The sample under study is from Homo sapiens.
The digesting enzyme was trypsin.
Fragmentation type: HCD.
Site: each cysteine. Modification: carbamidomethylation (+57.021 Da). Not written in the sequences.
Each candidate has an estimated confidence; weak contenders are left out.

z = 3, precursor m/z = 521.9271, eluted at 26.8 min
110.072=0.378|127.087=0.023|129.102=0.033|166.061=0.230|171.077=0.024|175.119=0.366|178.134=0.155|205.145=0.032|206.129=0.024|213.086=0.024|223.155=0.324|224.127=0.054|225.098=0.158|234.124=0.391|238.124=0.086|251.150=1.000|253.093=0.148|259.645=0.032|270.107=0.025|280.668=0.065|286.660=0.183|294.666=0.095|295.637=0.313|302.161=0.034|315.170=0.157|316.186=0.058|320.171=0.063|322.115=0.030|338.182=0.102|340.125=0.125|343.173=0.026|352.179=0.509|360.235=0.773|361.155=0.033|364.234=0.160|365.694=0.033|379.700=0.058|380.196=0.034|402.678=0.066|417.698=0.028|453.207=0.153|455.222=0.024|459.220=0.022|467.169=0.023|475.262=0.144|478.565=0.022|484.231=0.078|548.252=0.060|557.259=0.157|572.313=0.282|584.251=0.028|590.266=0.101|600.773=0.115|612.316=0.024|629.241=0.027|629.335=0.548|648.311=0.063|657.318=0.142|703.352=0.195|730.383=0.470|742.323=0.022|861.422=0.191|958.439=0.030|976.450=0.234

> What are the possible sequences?
LHISHDMTGPDGKR - high, 99%

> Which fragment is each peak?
{"immonium H": 110.072, "y1": 175.119, "int PD": 213.086, "a2": 223.155, "int SH": 225.098, "b2": 251.150, "int HD": 253.093, "int GPD": 270.107, "y5^2": 286.660, "b5^2": 294.666, "y6^2": 315.170, "int HIS-H2O": 320.171, "int SHD-H2O": 322.115, "int HIS": 338.182, "int SHD": 340.125, "b6-H2O^2": 343.173, "b6^2": 352.179, "y3": 360.235, "b3": 364.234, "y7^2": 365.694, "b7^2": 417.698, "int ISHD": 453.207, "b8-H2O^2": 459.220, "y4": 475.262, "y13^3": 484.231, "y10-H2O^2": 548.252, "y10^2": 557.259, "y5": 572.313, "y11^2": 600.773, "y6": 629.335, "y12-H2O^2": 648.311, "y12^2": 657.318, "b6": 703.352, "y7": 730.383, "y8": 861.422, "y9-H2O": 958.439, "y9": 976.450}